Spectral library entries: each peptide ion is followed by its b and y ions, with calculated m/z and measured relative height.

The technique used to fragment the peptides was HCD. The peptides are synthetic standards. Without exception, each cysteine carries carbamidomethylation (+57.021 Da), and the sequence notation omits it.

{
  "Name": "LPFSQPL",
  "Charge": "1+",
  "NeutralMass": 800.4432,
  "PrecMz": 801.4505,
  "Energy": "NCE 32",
  "peaks": [[688.366,27,"y6"],[670.356,7,"b6"],[573.303,100,"b5"],[445.245,39,"b4"],[358.213,37,"b3"],[357.213,6,"y3"],[229.155,86,"y2"],[211.144,58,"b2"],[132.102,12,"y1"]]
}

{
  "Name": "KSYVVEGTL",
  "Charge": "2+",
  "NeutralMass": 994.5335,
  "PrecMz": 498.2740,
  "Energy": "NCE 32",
  "peaks": [[864.446,35,"b8"],[780.414,15,"y7"],[763.398,49,"b7"],[706.377,27,"b6"],[577.334,42,"b5"],[478.266,43,"b4"],[233.150,34,"y2"],[132.102,100,"y1"]]
}

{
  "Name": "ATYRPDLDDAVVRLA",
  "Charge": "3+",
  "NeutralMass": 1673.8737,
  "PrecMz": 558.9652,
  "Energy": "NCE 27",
  "peaks": [[1217.580,2,"b11"],[1118.511,28,"b10"],[1047.474,25,"b9"],[932.447,14,"b8"],[858.468,8,"y8"],[817.420,11,"b7"],[802.426,9,"y14++"],[793.420,4,"b14++"],[751.902,53,"y13++"],[743.441,23,"y7"],[736.878,7,"b13++"],[704.336,13,"b6"],[670.370,6,"y12++"],[628.414,25,"y6"],[592.320,3,"y11++"],[559.759,18,"b10++"],[557.377,68,"y5"],[524.241,28,"b9++"],[492.257,9,"b4"],[466.727,9,"b8++"],[458.309,100,"y4"],[409.214,6,"b7++"],[359.240,25,"y3"],[352.672,2,"b6++"],[314.711,2,"y6++"],[279.192,9,"y5++"],[203.139,2,"y2"],[173.092,16,"b2"]]
}

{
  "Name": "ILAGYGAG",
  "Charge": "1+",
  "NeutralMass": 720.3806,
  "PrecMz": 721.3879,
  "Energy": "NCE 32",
  "peaks": [[646.356,5,"b7"],[608.304,10,"y7"],[575.319,13,"b6"],[518.297,12,"b5"],[495.220,32,"y6"],[424.183,21,"y5"],[367.161,47,"y4"],[355.234,42,"b4"],[298.213,24,"b3"],[227.175,100,"b2"],[204.098,49,"y3"],[147.076,18,"y2"]]
}

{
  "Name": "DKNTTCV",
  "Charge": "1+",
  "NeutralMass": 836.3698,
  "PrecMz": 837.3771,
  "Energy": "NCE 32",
  "peaks": [[722.350,21,"y6"],[720.298,19,"b6"],[594.255,16,"y5"],[560.267,52,"b5"],[480.212,16,"y4"],[459.220,56,"b4"],[379.165,35,"y3"],[358.172,57,"b3"],[278.117,100,"y2"],[244.129,49,"b2"]]
}

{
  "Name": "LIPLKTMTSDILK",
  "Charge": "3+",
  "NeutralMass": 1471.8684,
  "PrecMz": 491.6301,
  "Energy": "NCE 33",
  "peaks": [[1149.655,13,"y10"],[1100.602,6,"b10"],[1036.571,55,"y9"],[908.476,95,"y8"],[807.428,34,"y7"],[680.399,3,"y12++"],[676.388,28,"y6"],[623.857,100,"y11++"],[575.340,38,"y5"],[550.805,2,"b10++"],[518.789,50,"y9++"],[488.308,8,"y4"],[373.281,19,"y3"],[338.697,2,"y6++"],[260.197,27,"y2"],[227.175,60,"b2"],[147.113,48,"y1"]]
}